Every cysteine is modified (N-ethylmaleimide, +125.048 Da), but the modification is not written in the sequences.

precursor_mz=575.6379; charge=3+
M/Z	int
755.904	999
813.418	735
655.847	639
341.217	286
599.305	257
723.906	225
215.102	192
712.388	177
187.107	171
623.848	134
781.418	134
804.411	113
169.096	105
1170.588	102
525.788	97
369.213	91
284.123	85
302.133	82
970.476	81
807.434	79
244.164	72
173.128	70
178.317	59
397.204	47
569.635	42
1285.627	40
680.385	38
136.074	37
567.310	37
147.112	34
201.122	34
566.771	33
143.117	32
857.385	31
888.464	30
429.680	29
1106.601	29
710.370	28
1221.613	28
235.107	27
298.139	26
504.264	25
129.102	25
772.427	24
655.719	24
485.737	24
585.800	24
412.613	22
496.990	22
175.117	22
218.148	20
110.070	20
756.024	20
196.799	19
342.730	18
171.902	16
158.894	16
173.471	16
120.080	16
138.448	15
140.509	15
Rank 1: VDSIIM(ox)SRPSGGPAPPK
Conf.: 0.99
Not ruled out: none in contention
PTMs: oxidation on M6; Molecular formula: C74H125N21O24S; Monoisotopic mass: 1723.8927 Da; Measured neutral mass: 1723.892 Da
What each peak is: 129.102 y1-H2O, 147.112 y1, 169.096 int PA, 173.128 int SI-CO, 187.107 a2, 201.122 int SI, 215.102 b2, 244.164 y2, 284.123 b3-H2O, 302.133 b3, 341.217 y3, 397.204 b4-H2O, 525.788 y11++, 569.635 parent-H2O+++, 599.305 y12++, 623.848 y13-CH4SO++, 655.847 y13++, 680.385 y14-CH4SO++, 712.388 y14++, 723.906 y15-CH4SO++, 755.904 y15++, 781.418 y16-CH4SO++, 804.411 y16-H2O++, 807.434 y9, 813.418 y16++

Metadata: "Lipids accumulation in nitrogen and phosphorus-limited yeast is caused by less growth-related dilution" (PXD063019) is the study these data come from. Species listed for the study: Yarrowia lipolytica and Rhodotorula toruloides. Conditions of this sample: strain: IFO0880; material: cells; method: label-free data-dependent acquisition, Orbitrap Fusion Lumos. Proteolysis was carried out with trypsin. Precursor fragmentation: HCD.